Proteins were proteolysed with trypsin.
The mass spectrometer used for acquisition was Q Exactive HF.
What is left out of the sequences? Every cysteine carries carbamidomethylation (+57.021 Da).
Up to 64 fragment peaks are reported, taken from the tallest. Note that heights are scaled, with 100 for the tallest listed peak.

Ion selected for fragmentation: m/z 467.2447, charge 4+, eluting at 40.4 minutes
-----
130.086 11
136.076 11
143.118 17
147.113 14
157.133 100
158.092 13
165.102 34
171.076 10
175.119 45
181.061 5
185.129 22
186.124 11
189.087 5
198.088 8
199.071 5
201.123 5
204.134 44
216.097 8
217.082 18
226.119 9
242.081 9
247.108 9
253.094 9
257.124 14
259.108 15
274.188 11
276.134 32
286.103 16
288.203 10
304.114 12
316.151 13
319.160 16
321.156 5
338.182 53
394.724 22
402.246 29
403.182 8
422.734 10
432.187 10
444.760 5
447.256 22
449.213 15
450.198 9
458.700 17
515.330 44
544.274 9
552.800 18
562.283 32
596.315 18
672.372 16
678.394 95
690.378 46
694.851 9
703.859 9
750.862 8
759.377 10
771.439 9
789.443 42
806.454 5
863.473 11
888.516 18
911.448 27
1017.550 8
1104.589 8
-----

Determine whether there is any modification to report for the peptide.
No modification to report.

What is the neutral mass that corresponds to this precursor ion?
1864.950 Da, from (m/z − 1.00728) × 4.

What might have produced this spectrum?
- AIFQNTSSEVVKDKDGK [99%]

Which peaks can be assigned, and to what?
130.086 → y1-NH3
147.113 → y1
157.133 → a2
171.076 → int TS-H2O
185.129 → b2
186.124 → y2-H2O
189.087 → int TS
198.088 → int NT-H2O
199.071 → int SE-H2O
204.134 → y2
216.097 → int NT
217.082 → int SE
276.134 → int FQ
286.103 → int SSE-H2O
304.114 → int SSE
316.151 → int SEV
319.160 → y3
403.182 → int SSEV
444.760 → y8++
447.256 → y4
544.274 → y5-H2O
552.800 → y10++
562.283 → y5
596.315 → y11++
672.372 → y6-H2O
690.378 → y6
694.851 → y13-H2O++
703.859 → y13++
759.377 → y14-NH3++
771.439 → y7-H2O
789.443 → y7
888.516 → y8
1017.550 → y9
1104.589 → y10
Likely co-fragmented peptide: AGQYLQVR (2+, m/z 467.76): y1 175.119, b3 257.124, y2 274.188, y3 402.246, y4 515.330, y5 678.394, y6 806.454, y7 863.473